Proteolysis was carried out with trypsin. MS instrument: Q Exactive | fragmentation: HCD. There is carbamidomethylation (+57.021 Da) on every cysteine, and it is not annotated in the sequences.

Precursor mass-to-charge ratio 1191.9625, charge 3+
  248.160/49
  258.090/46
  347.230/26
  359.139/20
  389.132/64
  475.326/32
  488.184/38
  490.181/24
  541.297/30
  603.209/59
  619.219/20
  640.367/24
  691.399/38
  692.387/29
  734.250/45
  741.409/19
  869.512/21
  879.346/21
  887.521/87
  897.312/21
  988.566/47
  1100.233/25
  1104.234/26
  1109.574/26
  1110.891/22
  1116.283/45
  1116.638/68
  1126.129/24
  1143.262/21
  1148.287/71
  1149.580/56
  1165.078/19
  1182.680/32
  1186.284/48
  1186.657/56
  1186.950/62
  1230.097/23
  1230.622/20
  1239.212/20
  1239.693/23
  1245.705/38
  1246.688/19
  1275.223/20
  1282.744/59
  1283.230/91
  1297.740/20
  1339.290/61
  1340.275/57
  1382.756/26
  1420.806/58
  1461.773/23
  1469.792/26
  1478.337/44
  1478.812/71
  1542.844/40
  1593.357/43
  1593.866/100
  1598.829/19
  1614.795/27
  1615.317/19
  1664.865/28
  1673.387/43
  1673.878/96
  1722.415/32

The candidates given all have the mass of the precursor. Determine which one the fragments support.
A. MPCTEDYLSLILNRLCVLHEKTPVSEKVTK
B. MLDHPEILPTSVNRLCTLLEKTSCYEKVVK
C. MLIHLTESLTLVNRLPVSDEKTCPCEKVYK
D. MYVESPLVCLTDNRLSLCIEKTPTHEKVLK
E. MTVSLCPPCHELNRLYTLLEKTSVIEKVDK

A, i.e. MPCTEDYLSLILNRLCVLHEKTPVSEKVTK.

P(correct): 99%
Marked peaks: y2+ 248.160; int. PC 258.090; y3+ 347.230; int. PCT 359.139; b3+ 389.132; y4+ 475.326; int. PCTE 488.184; b4+ 490.181; int. PVSEK 541.297; int. PCTED 603.209; b5+ 619.219; int. PVSEKV 640.367; y6+ 691.399; b6+ 734.250; y8-H2O+ 869.512; y8+ 887.521; b7+ 897.312; y9+ 988.566; y19++ 1126.129; b19++ 1165.078; y20++ 1182.680; precursor-NH3+++ 1186.284; y21++ 1239.212; y11+ 1245.705; y22++ 1282.744; y23++ 1339.290; y12+ 1382.756; y24++ 1420.806; y25-NH3++ 1469.792; y25++ 1478.337; y13-NH3+ 1478.812; y26++ 1542.844; y27++ 1593.357; y27++ isotope 1593.866; y28-NH3++ 1664.865; y28++ 1673.387; y28++ isotope 1673.878